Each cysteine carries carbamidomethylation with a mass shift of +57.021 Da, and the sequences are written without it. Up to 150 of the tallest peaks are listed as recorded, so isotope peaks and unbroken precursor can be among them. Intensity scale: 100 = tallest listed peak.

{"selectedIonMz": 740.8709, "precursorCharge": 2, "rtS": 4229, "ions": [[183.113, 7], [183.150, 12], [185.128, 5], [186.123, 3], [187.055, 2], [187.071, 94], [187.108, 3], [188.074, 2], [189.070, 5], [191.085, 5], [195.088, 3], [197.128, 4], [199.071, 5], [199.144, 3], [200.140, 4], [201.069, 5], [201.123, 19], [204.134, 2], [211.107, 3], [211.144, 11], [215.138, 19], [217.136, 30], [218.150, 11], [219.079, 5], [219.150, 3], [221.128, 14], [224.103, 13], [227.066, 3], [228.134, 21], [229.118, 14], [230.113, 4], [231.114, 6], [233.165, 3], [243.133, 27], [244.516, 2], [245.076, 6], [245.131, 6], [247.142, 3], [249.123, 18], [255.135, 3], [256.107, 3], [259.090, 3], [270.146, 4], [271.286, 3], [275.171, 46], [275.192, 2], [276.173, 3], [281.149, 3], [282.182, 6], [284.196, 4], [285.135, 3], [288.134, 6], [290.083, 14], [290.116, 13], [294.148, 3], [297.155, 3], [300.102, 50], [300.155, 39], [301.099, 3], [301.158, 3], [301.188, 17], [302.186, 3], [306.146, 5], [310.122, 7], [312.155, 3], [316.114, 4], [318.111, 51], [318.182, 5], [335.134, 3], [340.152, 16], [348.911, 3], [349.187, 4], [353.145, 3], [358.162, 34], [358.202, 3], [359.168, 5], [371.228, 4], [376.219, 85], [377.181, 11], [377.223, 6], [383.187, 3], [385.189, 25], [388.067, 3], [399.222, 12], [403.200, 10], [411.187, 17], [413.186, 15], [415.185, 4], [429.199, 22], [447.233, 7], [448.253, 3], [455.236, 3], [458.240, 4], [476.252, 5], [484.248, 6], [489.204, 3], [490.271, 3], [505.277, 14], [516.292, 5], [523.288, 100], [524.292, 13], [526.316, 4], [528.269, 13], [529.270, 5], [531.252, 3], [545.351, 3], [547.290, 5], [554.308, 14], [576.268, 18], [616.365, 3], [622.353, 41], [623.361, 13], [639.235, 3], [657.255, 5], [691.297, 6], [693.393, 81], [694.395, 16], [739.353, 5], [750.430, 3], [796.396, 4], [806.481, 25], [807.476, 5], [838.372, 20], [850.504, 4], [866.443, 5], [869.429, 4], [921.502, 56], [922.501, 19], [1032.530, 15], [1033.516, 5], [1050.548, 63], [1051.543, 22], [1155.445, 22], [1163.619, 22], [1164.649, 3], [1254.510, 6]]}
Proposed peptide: EGMLEDIAVFTGAK
ID confidence: secure, 99%
Intensity explained: 72%
Protein match: Chaperonin HSP60, mitochondrial (LMXM_36_2020, E9ASX7)
Position in protein: 293-306
Taxon: Leishmania mexicana
Order taken from the database: E1-G2, A13-K14
Peaks accounted for: 185.128 = internal IA | 187.071 = b2 | 188.074 = b2 13C | 189.070 = internal GM | 200.140 = y2-H2O | 201.123 = y2-NH3 | 215.138 = internal LE-CO | 217.136 = internal ML-CO | 218.150 = y2 | 219.150 = internal VF-CO | 221.128 = internal FT-CO | 227.066 = internal ED-H2O | 229.118 = internal DI | 230.113 = internal TGA | 231.114 = internal FT-H2O | 243.133 = internal LE | 245.076 = internal ED | 245.131 = internal ML | 247.142 = internal VF | 249.123 = internal FT | 275.171 = y3 | 276.173 = y3 13C | 284.196 = internal IAV | 288.134 = internal FTG-H2O | 290.116 = a3 | 300.102 = b3-H2O | 300.155 = internal DIA | 301.158 = internal DIA 13C | 306.146 = internal FTG | 318.111 = b3 | 318.182 = internal AVF | 340.152 = internal LED-H2O | 358.162 = internal LED | 359.168 = internal LED 13C | 376.219 = y4 | 377.181 = internal FTGA | 377.223 = y4 13C | 399.222 = internal DIAV | 413.186 = b4-H2O | 429.199 = internal EDIA | 489.204 = internal MLED | 505.277 = y5-H2O | 523.288 = y5 | 524.292 = y5 13C | 622.353 = y6 | 623.361 = y6 13C | 657.255 = b6-H2O | 693.393 = y7 | 694.395 = y7 13C | 806.481 = y8 | 921.502 = y9 | 922.501 = y9 13C | 1032.530 = y10-H2O | 1033.516 = y10-NH3 | 1050.548 = y10 | 1051.543 = y10 13C | 1163.619 = y11

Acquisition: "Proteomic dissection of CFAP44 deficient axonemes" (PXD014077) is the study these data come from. Derived from Leishmania mexicana MHOM/GT/2001/U1103. Sample details: strain: MHOM/GT/2001/U1103 Cas9 T7; material: flagellar skeletons (axonemes) of promastigotes; genotype: parental (Cas9 T7); extract: detergent- and salt-insoluble flagellar skeleton fraction. Proteolysis was carried out with trypsin. Instrument = Q Exactive; fragmentation = HCD.